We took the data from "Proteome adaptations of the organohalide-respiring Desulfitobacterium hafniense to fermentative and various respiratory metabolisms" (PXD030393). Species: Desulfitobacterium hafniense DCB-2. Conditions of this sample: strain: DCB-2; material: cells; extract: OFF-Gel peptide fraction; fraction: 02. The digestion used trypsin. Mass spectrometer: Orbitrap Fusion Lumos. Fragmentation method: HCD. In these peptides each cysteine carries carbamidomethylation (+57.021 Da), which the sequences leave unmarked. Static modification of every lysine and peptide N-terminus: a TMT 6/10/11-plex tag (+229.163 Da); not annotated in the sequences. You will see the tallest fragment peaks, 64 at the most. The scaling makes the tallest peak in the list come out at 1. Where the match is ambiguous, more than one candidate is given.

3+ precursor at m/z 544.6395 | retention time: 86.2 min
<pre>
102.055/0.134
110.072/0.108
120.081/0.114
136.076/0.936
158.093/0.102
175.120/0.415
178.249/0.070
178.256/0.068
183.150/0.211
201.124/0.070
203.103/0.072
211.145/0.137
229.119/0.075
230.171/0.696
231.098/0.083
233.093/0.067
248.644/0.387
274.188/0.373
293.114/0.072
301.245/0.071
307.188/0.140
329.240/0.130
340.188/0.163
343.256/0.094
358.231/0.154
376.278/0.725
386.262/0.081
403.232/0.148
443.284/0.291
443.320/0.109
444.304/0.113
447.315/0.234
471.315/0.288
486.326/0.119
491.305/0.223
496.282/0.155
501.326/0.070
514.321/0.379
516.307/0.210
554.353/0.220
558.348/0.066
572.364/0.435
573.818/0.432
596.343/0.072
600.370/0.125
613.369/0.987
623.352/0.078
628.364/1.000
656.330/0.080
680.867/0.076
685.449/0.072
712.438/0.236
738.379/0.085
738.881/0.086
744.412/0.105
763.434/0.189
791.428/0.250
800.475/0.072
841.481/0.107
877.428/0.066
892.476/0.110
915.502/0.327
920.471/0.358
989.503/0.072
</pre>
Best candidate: VGGANYQ[+0.9840]VPIEVR (prob. 0.99)
PTMs: deamidation on Q7
Elemental formula: C70[13C]4H119N18[15N]O22
Calculated mass: 1630.8882 Da
Precursor mass error: +5.2 ppm
Matched intensity: 59%
Protein match: Small ribosomal subunit protein uS7 (rpsG, B8G1W2)
Position in protein: 80-92
Precursor neutral mass: 1630.897 Da
Residues whose order the peaks leave open: P9-I10
Fragment matches:
b(5): 628.36
y(5): 613.37
imm Y: 136.08
whole tag: 230.17
y(1): 175.12
b(4): 514.32
y(2): 274.19
b(7): 920.47
b(3): 443.28
b(6): 791.43
y(6): 712.44
int. PI-CO: 183.15
a(6): 763.43
int. PIE: 340.19
y(3): 403.23
y(5)++: 307.19
int. PI: 211.15
imm E: 102.06
b(1): 329.24
a(5): 600.37
a(4): 486.33
a(7): 892.48
y(7): 841.48
y(1)-NH3: 158.09
b(2): 386.26
int. Q[+0.9840]V: 229.12
int. YQ[+0.9840]: 293.11
y(5)-NH3: 596.34
a(1): 301.25
int. Q[+0.9840]V-CO: 201.12